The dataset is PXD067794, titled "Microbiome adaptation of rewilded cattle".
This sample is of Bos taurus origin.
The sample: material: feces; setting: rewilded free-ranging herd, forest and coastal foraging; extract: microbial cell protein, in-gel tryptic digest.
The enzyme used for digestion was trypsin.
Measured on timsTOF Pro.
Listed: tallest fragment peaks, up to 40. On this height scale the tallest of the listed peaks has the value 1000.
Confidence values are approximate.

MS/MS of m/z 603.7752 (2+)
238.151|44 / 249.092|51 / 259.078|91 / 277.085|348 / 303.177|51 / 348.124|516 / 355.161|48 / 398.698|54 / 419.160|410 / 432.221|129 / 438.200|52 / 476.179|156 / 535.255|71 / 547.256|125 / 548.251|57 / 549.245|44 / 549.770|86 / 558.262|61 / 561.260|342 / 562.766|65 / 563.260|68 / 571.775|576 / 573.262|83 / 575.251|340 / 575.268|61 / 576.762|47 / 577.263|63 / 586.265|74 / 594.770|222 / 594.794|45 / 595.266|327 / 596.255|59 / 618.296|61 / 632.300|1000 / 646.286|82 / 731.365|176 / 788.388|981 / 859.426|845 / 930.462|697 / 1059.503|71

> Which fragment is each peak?
303.177 → y2 +QR
432.221 → y3 +E
561.260 → y4 +E
632.300 → y5 +A
731.365 → y6 +V
788.388 → y7 +G
859.426 → y8 +A
930.462 → y9 +A
1059.503 → y10 +E
277.085 → b2 +M(+15.99)E
348.124 → b3 +A
419.160 → b4 +A
476.179 → b5 +G
575.251 → b6 +V
646.286 → b7 +A
259.078 → b2-H2O
355.161 → b4-CH4SO
249.092 → a2
547.256 → a6
571.775 → parent-CH4SO++
594.770 → parent-H2O++
595.266 → parent-NH3++

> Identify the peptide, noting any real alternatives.
M(+15.99)EAAGVAEEQR [secure]

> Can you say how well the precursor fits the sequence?
Theory gives m/z 603.7746; the error is then +1.0 ppm.

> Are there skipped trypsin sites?
No, none.

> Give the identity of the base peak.
Peak m/z 632.300 -> y5: the last 5 residues (AEEQR), charge 1+.